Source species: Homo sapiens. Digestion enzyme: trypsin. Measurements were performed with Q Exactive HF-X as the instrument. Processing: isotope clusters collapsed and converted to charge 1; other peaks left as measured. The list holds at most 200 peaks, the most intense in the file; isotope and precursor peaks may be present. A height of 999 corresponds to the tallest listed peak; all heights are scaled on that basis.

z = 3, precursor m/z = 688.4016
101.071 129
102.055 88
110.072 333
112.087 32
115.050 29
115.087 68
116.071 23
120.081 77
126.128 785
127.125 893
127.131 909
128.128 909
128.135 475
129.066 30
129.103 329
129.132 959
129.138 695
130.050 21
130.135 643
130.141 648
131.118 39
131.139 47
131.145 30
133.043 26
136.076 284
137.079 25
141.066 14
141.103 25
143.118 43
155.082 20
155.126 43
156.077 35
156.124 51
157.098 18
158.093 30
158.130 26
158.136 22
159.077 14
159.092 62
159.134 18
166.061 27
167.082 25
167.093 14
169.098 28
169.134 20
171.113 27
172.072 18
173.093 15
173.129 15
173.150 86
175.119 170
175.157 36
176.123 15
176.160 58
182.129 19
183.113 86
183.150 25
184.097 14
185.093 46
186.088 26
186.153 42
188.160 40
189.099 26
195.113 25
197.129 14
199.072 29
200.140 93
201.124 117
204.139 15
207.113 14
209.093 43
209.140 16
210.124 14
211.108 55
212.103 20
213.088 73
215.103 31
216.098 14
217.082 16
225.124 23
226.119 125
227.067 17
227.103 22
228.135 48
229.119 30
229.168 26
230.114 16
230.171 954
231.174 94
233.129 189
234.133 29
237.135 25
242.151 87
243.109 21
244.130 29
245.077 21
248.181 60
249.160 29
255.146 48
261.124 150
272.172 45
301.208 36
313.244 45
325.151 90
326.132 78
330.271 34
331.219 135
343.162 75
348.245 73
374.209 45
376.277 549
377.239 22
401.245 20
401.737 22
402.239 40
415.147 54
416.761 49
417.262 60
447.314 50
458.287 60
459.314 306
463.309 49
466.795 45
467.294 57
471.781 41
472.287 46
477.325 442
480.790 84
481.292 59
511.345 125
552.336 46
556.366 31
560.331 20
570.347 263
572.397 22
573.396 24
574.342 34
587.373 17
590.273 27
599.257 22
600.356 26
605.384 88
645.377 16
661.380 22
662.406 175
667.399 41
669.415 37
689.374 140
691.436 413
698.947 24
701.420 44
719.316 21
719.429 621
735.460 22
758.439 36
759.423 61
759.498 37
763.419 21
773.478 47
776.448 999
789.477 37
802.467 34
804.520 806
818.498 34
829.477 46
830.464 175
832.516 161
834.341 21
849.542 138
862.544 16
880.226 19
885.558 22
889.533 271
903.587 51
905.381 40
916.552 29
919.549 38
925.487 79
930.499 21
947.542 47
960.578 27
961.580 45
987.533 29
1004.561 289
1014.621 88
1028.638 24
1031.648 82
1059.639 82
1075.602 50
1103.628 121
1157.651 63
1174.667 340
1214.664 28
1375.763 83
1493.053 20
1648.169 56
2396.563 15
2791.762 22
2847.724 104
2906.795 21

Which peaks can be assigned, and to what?
y1 = 376.28 | y2 = 477.33 | y3 = 605.38 | y4 = 662.41 | y6 = 776.45 | y7 = 889.53 | y8 = 1004.56 | y9 = 1103.63 | b2 = 459.31 | b3 = 556.37 | b4 = 719.43 | b5 = 832.52 | b5²⁺ = 416.76 | b6 = 960.58 | b6²⁺ = 480.79 | b7 = 1059.64 | b8 = 1174.67 | y3-H2O = 587.37 | y4-NH3 = 645.38 | y6-H2O = 758.44 | y6-NH3 = 759.42 | y8-NH3 = 987.53 | y10-NH3 = 1214.66 | b4-H2O = 701.42 | b6-H2O²⁺ = 471.78 | b8-NH3 = 1157.65 | a4 = 691.44 | a5 = 804.52 | a7 = 1031.65 | int(GGG) = 172.07 | int(IGG) = 228.14 | int(GGQ) = 243.11 | int(QVD) = 343.16 | int(PYI) = 374.21 | immonium Q = 101.07 | immonium Y = 136.08 | whole tag = 230.17 | reporter = 126.13 | reporter = 127.13 | reporter = 127.13 | reporter = 128.13 | reporter = 128.14 | reporter = 129.13 | reporter = 129.14 | reporter = 130.14 | reporter = 130.14 | reporter = 131.14 | reporter = 131.15 | immonium Y M+1 = 137.08 | whole tag M+1 = 231.17 | b6²⁺ M+1 = 481.29

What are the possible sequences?
TK(tmt)PYIQVDIGGGQTK(tmt), very high

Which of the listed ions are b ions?
b2, b3, b4, b5, b6, b7 and b8.

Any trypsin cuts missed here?
None were missed.

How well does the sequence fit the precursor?
The error is +0.1 ppm relative to the theoretical m/z of 688.4016.

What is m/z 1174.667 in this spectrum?
m/z 1174.667 = b8; the first 8 residues (TKPYIQVD), charge 1+.